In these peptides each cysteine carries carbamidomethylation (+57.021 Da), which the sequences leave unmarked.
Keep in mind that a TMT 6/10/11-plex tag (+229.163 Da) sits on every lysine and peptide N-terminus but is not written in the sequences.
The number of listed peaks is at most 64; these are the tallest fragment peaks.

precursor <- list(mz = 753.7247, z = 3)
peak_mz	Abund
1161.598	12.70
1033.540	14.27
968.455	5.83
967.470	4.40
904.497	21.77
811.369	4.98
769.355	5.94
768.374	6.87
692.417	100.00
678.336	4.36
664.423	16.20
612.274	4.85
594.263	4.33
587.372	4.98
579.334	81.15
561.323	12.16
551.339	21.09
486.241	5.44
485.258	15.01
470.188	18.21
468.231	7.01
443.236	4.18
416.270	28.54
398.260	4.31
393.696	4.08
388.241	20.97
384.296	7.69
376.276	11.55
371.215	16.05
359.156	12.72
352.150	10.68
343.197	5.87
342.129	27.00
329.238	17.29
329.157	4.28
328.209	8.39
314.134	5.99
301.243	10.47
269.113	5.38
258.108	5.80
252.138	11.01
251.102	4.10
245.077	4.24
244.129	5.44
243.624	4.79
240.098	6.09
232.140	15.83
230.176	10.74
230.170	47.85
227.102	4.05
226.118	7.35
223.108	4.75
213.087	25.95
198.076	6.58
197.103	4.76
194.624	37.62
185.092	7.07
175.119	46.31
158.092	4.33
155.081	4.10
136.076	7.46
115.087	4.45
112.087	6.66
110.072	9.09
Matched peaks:
112.087,R-NH3 immonium
136.076,Y immonium
155.081,int GP
158.092,y1-NH3
175.119,y1
185.092,int PD-CO
194.624,y3++
213.087,int PD
223.108,int SY-CO
227.102,int PE
230.170,tag ion
240.098,int EQ-H2O
243.624,y4-NH3++
245.077,int DE
251.102,int SY
252.138,y4++
258.108,int EQ
301.243,a1
329.157,int N(+0.98)GR
329.238,b1
342.129,int PDE
371.215,y3-NH3
388.241,y3
393.696,y7++
398.260,b2-H2O
416.270,b2
470.188,int PDEQ
485.258,y4-H2O
486.241,y4-NH3
551.339,a3
561.323,b3-H2O
579.334,b3
664.423,a4
678.336,y12++
692.417,b4
768.374,y7-H2O
769.355,y7-NH3
904.497,b6
967.470,y9-H2O
968.455,y9-NH3
1033.540,b7
1161.598,b8
Best match: VSYIPDEQIAQGPEN(+0.98)GRR
Certainty: near certain
PTMs: deamidation on N15; Precursor error: +1.3 ppm; Protein's organism: Homo sapiens; Precursor neutral mass: 2258.152 Da

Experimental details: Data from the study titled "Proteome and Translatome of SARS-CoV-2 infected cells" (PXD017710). Derived from Homo sapiens. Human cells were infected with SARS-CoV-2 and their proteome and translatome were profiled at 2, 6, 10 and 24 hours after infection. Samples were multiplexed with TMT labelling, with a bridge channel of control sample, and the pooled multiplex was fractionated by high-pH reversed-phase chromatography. Sample conditions: run type: fraction series; material: cells; fraction: 3. Proteins were digested with trypsin. Instrument used: Q Exactive HF. Fragmentation used: HCD.